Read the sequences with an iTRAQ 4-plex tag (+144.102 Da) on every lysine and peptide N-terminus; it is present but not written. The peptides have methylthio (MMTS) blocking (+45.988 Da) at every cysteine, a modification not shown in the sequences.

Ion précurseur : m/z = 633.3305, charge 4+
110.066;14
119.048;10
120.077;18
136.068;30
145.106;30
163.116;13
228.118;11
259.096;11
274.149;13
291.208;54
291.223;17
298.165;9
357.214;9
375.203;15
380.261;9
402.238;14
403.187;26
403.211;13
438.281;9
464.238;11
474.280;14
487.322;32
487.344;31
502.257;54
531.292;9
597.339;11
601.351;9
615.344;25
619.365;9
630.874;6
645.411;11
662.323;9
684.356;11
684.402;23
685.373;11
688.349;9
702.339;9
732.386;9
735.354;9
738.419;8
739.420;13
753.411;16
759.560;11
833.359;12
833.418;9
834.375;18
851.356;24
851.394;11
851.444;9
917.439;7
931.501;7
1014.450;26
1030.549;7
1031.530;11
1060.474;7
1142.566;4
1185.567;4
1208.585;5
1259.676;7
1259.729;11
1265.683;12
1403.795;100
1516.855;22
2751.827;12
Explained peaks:
- 487.34: y3
- 1259.73: y8
- 1403.80: y10
- 1516.86: y11
- 274.15: b1
- 403.19: b2
- 502.26: b3
- 615.34: b4
- 1014.45: b7
- 597.34: b4-H2O
- 684.36: b5-H2O
- 833.36: b6-H2O
- 375.20: a2
- 531.29: internal EEK
Call: EEVLSCYIGSNQEEKPVK
Conf.: 90%
Modified residues: only the fixed ones
Molecular formula: C101[13C]9H180N25[15N]3O35S2
Monoisotopic mass: 2529.2820 Da
Neutral mass: 2529.293 Da

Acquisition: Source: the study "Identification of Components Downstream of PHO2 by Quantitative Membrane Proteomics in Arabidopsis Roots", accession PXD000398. Species of origin: Arabidopsis thaliana. The study searched for proteins downstream of the ubiquitin-conjugating enzyme PHO2 in Arabidopsis roots. It used iTRAQ-labelled quantitative membrane proteomics, comparing wild type and the pho2 mutant under two phosphate growth conditions, with SCX-fractionated replicate sets. Recorded for this sample: material: root; fraction: SCX fraction 48. Protease used: trypsin. The mass spectrometer used for acquisition was TripleTOF 5600.